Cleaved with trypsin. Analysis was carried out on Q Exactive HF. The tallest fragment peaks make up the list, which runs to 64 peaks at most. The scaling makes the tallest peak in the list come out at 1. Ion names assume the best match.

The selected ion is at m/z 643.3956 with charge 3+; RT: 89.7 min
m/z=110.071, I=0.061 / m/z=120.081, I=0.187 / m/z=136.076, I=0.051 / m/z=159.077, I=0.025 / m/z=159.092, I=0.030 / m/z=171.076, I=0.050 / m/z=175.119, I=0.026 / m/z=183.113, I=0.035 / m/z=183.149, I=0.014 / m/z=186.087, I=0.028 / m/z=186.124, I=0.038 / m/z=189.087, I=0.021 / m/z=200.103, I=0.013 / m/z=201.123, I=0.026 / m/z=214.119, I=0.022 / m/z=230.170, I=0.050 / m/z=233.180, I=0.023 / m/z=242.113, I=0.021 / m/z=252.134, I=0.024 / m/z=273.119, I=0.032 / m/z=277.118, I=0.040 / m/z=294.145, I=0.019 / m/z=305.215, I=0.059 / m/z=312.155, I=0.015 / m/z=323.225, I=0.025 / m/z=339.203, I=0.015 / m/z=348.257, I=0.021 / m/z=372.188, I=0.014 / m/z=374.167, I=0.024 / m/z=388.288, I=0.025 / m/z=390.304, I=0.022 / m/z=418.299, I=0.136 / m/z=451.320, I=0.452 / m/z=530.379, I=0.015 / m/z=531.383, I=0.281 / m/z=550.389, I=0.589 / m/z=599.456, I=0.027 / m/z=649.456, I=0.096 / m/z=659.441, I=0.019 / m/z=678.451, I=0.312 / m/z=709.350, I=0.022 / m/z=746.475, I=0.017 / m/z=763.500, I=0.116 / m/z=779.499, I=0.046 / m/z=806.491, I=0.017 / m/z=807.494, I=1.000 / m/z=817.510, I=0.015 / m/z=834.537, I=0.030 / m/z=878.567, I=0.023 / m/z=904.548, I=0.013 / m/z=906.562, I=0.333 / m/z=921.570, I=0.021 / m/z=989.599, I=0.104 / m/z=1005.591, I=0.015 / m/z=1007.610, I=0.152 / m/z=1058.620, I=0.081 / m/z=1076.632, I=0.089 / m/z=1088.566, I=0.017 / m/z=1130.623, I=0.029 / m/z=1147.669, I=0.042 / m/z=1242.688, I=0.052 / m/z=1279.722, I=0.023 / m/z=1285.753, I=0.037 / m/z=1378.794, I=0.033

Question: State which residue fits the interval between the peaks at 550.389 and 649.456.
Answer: The peaks are 99.067 apart, matching valine (V) with residue mass 99.068.

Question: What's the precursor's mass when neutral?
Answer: With 1.00728 as the proton mass, (m/z − 1.00728) × 3 = 1927.165 Da.

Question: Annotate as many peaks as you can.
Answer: y1+ 451.320, y2+ 550.389, y3+ 649.456, y4+ 763.500, y5+ 834.537, y6+ 921.570, b1+ 418.299, b2+ 531.383, b3+ 678.451, b4+ 807.494, b5+ 906.562, b6+ 1007.610, b9+ 1279.722, b10+ 1378.794, y4-NH3+ 746.475, y5-NH3+ 817.510, y6-NH3+ 904.548, y7-NH3+ 1005.591, b6-H2O+ 989.599, b7-H2O+ 1076.632, b8-H2O+ 1147.669, a1+ 390.304, a4+ 779.499, a5+ 878.567, int SA 159.077, int TS-H2O 171.076, int VT-H2O 183.113, int AN 186.087, int NV-CO 186.124, int TS 189.087, int VT 201.123, int NV 214.119, int SAN 273.119, int FE 277.118, int SANV 372.188, int TSAN 374.167, imm F 120.081, intact tag 305.215

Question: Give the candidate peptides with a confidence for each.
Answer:
1. [+304.2071]-LLFEVTSANVVK[+304.2071]	0.99